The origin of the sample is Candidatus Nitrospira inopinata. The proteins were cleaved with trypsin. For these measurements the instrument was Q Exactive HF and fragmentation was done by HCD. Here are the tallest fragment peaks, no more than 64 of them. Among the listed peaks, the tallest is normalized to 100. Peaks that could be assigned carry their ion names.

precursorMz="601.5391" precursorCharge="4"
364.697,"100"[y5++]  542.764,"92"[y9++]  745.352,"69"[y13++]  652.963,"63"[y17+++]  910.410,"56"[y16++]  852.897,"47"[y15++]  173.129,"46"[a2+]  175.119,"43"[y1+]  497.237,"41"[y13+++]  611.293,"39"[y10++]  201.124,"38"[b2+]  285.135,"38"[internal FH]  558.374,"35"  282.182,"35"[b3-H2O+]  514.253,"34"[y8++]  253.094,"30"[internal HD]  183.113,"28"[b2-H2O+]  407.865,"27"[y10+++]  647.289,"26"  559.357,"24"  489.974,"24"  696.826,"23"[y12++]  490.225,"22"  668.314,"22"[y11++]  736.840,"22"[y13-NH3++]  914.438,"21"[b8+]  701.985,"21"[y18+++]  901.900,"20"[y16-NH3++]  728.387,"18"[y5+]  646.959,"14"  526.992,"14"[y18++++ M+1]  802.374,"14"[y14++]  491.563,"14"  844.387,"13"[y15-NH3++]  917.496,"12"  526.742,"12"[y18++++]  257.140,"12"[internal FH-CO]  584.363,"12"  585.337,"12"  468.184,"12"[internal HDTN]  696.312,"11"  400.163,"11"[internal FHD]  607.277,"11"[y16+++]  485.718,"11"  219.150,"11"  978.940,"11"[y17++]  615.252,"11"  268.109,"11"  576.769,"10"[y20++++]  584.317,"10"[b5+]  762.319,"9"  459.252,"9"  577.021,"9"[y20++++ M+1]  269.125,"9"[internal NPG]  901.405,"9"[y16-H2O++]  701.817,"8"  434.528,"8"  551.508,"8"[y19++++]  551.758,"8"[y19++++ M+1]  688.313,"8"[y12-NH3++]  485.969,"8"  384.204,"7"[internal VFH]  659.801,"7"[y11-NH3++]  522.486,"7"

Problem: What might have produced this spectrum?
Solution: VTVFHDTNPGNHGPSDSFYRR
Confidence: 99%